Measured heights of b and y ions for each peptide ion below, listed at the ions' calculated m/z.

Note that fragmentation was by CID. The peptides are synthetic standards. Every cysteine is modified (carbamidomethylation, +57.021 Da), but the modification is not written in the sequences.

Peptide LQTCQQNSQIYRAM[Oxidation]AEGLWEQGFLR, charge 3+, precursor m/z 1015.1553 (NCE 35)
(1523.731 5) (y13), (1520.727 2) (b12), (1452.694 4) (y12), (1435.173 6) (b24^2), (1401.658 100) (y23^2), (1378.631 3) (b23^2),
(1364.626 4) (b11), (1351.134 42) (y22^2), (1305.659 15) (y11), (1305.097 1) (b22^2), (1276.586 7) (b21^2), (1271.119 28) (y21^2),
(1234.621 11) (y10), (1212.557 4) (b20^2), (1207.089 29) (y20^2), (1201.563 6) (b10), (1148.036 3) (b19^2), (1143.060 33) (y19^2),
(1105.579 23) (y9), (1088.479 3) (b9), (1086.039 24) (y18^2), (1054.996 8) (b18^2), (1048.557 6) (y8), (1042.523 9) (y17^2),
(998.454 13) (b17^2), (978.493 29) (y16^2), (969.943 11) (b16^2), (960.420 7) (b8), (935.473 59) (y7), (921.951 47) (y15^2),
(905.422 6) (b15^2), (873.388 5) (b7), (869.904 6) (b14^2), (840.420 35) (y14^2), (796.386 4) (b13^2), (762.369 2) (y13^2),
(760.867 4) (b12^2), (759.345 3) (b6), (749.394 19) (y6), (726.851 3) (y12^2), (653.333 2) (y11^2), (631.287 3) (b5),
(620.352 10) (y5), (617.814 1) (y10^2), (503.228 2) (b4), (492.293 7) (y4), (468.240 1) (y7^2), (435.271 2) (y3),
(343.198 2) (b3)

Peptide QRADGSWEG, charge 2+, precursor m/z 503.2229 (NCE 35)
(877.380 1) (y8), (801.364 23) (b7), (721.279 2) (y7), (650.242 1) (y6), (615.284 8) (b6), (535.215 1) (y5),
(528.253 1) (b5), (478.193 2) (y4), (471.231 9) (b4), (465.707 100) (b8^2), (439.194 4) (y8^2), (401.186 5) (b7^2),
(391.161 6) (y3), (356.204 2) (b3), (285.167 2) (b2), (205.082 7) (y2)

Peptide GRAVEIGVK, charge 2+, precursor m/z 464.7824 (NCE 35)
(782.452 95) (b8), (715.435 16) (y7), (683.383 62) (b7), (644.398 6) (y6), (626.362 23) (b6), (545.329 6) (y5),
(513.278 100) (b5), (436.272 4) (y8^2), (416.287 92) (y4), (391.730 8) (b8^2), (384.235 6) (b4), (342.195 8) (b7^2),
(313.685 2) (b6^2), (303.203 17) (y3), (285.167 2) (b3), (246.181 8) (y2), (214.130 6) (b2), (147.113 21) (y1)

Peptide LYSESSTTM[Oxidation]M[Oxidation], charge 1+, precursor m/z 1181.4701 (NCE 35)
(1068.386 4) (y9), (1016.424 36) (b9), (905.323 100) (y8), (869.389 32) (b8), (818.291 20) (y7), (768.341 9) (b7),
(689.248 31) (y6), (667.293 5) (b6), (602.216 14) (y5), (515.184 28) (y4), (414.136 24) (y3)

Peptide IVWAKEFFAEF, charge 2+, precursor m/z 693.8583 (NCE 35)
(1221.630 14) (b10), (1174.557 45) (y9), (1092.588 30) (b9), (1021.551 32) (b8), (988.477 13) (y8), (917.440 15) (y7),
(874.482 40) (b7), (789.345 6) (y6), (727.414 8) (b6), (660.303 9) (y5), (637.316 7) (y10^2), (611.319 100) (b10^2),
(598.371 15) (b5), (587.782 77) (y9^2), (546.797 7) (b9^2), (513.234 20) (y4), (511.279 2) (b8^2), (494.742 5) (y8^2),
(470.276 12) (b4), (399.239 8) (b3), (366.166 8) (y3), (295.129 6) (y2), (213.160 6) (b2)